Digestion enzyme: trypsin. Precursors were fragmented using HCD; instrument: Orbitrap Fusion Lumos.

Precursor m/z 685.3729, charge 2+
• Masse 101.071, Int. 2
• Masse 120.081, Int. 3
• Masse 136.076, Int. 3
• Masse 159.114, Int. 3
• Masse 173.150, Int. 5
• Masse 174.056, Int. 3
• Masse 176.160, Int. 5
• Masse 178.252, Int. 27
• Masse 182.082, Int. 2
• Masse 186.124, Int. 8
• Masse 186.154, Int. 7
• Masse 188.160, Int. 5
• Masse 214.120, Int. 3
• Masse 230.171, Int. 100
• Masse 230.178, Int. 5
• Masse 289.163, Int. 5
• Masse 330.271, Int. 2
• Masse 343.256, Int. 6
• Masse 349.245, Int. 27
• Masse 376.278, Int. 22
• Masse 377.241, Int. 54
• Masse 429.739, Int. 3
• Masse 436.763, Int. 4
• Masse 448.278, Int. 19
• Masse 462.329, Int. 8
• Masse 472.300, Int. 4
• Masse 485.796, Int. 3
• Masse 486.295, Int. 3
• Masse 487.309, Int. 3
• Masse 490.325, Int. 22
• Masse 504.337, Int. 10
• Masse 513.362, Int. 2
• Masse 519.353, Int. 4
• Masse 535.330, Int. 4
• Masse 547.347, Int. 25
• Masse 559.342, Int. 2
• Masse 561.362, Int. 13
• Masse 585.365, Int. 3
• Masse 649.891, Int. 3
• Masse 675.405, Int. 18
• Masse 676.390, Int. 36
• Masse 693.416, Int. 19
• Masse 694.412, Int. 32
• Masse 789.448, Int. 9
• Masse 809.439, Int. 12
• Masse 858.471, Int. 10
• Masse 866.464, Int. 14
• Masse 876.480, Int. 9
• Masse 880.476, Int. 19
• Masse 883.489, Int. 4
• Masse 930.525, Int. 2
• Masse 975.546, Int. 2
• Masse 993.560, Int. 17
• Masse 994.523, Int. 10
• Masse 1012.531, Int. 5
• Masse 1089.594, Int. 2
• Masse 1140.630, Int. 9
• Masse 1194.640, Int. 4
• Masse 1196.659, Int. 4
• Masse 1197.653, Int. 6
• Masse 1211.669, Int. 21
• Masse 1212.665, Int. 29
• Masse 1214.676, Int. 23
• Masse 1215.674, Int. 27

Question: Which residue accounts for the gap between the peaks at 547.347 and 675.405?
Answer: The residue matching the gap of 128.058 is glutamine (Q), residue mass 128.059.

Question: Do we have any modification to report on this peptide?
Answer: Yes. Modification list: a TMT 6/10/11-plex tag on the N-terminus.

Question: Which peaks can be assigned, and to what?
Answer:
m/z 182.082: y1
m/z 377.241: b1
m/z 448.278: b2
m/z 547.347: b3
m/z 675.405: b4
m/z 789.448: b5
m/z 876.480: b6
m/z 975.546: b7
m/z 1089.594: b8
m/z 858.471: b6-H2O
m/z 349.245: a1
m/z 519.353: a3
m/z 101.071: imm Q
m/z 120.081: imm F
m/z 136.076: imm Y
m/z 230.171: tag ion

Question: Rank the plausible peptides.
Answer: (tmt)-FAVQNSVNVY (0.99)

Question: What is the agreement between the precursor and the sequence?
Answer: Computed m/z 685.3693, giving +5.2 ppm error.

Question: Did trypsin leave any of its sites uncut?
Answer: Count: 0.